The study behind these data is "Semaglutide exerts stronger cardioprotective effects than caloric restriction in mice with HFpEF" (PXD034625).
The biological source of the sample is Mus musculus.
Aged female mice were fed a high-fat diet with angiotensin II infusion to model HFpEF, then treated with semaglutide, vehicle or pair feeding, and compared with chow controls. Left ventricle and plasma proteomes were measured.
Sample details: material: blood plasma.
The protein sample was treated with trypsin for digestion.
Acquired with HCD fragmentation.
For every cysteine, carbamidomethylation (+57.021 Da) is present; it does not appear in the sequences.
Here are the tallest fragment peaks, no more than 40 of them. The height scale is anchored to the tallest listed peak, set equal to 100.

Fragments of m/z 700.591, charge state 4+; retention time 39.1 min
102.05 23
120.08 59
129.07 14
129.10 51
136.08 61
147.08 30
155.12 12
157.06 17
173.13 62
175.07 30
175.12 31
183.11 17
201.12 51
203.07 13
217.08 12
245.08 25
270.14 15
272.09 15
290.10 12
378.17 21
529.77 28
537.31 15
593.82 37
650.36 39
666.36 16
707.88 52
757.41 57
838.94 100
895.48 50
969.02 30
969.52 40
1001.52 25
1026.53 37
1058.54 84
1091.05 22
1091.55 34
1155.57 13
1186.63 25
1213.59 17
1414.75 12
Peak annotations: y1 = 175.12, y4 = 537.31, y5 = 666.36, y8 = 1001.52, y9 = 1058.54, y9++ = 529.77, y10 = 1186.63, y10++ = 593.82, y11++ = 650.36, y12 = 1414.75, y12++ = 707.88, y13++ = 757.41, y14++ = 838.94, y15++ = 895.48, y16++ = 969.02, y17++ = 1026.53, y18++ = 1091.05, y19++ = 1155.57, b2 = 201.12, b2-H2O = 183.11, b3-H2O = 270.14, a2 = 173.13, internal SS-CO = 147.08, internal SS-H2O = 157.06, internal SS = 175.07, internal SD = 203.07, internal DE-CO = 217.08, internal DE = 245.08, internal SSD-H2O = 272.09, internal SSD = 290.10, internal YVD = 378.17, E immonium = 102.05, F immonium = 120.08, Y immonium = 136.08, y16++ M+1 = 969.52, y18++ M+1 = 1091.55
Match: LSSSDEEDFLYVDIKGPTHEFSKR
Conf.: 0.99
PTMs: none
Monoisotopic mass: 2798.3399 Da
Explained intensity: 93%
Cleavages seen: 16 of 23
Protein: Murinoglobulin-1 (Mug1, P28665)
Order not shown by the fragments: L1-S2, S3-D5, P17-H19, F21-K23